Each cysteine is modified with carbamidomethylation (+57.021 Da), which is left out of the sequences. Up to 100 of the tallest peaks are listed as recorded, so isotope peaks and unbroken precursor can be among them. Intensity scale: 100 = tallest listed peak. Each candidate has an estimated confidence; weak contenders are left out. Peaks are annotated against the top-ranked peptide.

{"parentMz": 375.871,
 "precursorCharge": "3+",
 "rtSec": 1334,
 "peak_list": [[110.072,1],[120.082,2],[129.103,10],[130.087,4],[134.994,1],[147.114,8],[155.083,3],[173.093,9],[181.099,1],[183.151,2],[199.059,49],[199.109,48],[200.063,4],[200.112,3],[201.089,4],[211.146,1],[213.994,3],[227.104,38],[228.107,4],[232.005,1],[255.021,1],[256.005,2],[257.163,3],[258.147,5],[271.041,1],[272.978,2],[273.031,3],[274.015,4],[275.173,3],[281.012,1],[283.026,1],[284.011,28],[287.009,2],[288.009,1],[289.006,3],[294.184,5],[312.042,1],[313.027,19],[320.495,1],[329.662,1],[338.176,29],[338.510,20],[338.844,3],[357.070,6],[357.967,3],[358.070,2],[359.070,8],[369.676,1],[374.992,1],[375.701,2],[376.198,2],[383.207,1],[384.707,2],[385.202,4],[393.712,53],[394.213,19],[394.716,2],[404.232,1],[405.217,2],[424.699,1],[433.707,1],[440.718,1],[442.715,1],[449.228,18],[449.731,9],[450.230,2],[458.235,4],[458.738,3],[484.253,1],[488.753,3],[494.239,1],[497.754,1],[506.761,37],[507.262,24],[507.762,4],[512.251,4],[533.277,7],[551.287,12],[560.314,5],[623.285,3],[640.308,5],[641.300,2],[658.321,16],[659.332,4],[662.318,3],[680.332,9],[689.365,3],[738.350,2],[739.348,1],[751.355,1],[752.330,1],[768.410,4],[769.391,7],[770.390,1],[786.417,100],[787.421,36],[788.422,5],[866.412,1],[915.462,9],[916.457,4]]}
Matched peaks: 129.103 is y1-H2O, 130.087 is y1-NH3, 147.114 is y1, 183.151 is a2, 199.109 is internal-PE-CO, 200.112 is internal-PE-CO M+1, 211.146 is b2, 227.104 is internal-PE, 228.107 is internal-PE M+1, 257.163 is y2-H2O, 258.147 is y2-NH3, 275.173 is y2, 338.176 is y8^3+, 338.510 is y8^3+ M+1, 338.844 is y8^3+ M+2, 383.207 is internal-PER, 384.707 is y6-H2O^2+, 385.202 is y6-NH3^2+, 393.712 is y6^2+, 394.213 is y6^2+ M+1, 394.716 is y6^2+ M+2, 449.228 is y7-H2O^2+, 449.731 is y7-H2O^2+ M+1, 450.230 is y7-H2O^2+ M+2, 458.235 is y7^2+, 458.738 is y7^2+ M+1, 497.754 is y8-H2O^2+, 506.761 is y8^2+, 507.262 is y8^2+ M+1, 507.762 is y8^2+ M+2, 512.251 is internal-EPER, 640.308 is internal-PEREQ, 689.365 is y5, 738.350 is internal-PEPERE, 739.348 is internal-PEPERE M+1, 768.410 is y6-H2O, 769.391 is y6-NH3, 770.390 is y6-NH3 M+1, 786.417 is y6, 787.421 is y6 M+1, 788.422 is y6 M+2, 915.462 is y7
Best candidate: IPEPEREQK [high]
Molecular formula: C48H80N14O17
Calculated mass: 1124.5826 Da
Explained intensity: 67%
Bonds covered: 6 of 8
Species: Homo sapiens
Observed mass: 1124.591 Da

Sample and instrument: The sample was obtained from Homo sapiens. Peptides were fragmented with HCD.